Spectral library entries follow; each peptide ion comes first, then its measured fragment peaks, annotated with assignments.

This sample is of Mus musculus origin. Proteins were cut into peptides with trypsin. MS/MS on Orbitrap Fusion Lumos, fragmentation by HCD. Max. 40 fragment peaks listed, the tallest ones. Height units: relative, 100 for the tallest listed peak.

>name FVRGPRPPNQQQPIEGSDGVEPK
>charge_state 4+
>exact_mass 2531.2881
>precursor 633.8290
m/z (Th) | Intensity [%] | Ion
703.376 | 100 | b12++
917.421 | 37 | y9
639.347 | 33 | b11++
788.379 | 21 | y8
689.378 | 20 | 
183.149 | 18 | PI-CO internal
575.317 | 16 | b10++
244.165 | 11 | y2
647.859 | 11 | 
529.302 | 10 | y5
899.409 | 9 | y9-H2O
511.287 | 9 | b9++
808.953 | 8 | 
426.566 | 8 | b11+++
808.441 | 8 | b14++
469.252 | 7 | b12+++
1127.560 | 7 | y11
794.452 | 7 | 
355.197 | 6 | y3-H2O
383.882 | 5 | b10+++
644.328 | 5 | y6
178.271 | 5 | 
583.829 | 5 | 
564.281 | 4 | y11++
420.892 | 4 | 
1054.452 | 4 | 
625.344 | 4 | 
694.865 | 4 | b12-NH3++
415.215 | 4 | 
463.576 | 4 | 
432.242 | 4 | 
374.174 | 4 | 
795.441 | 3 | 
373.207 | 3 | y3
378.204 | 3 | 
389.556 | 3 | 
340.186 | 3 | PIE internal
731.352 | 3 | y7
211.143 | 3 | PI internal
501.938 | 3 | 
Certainty: 99%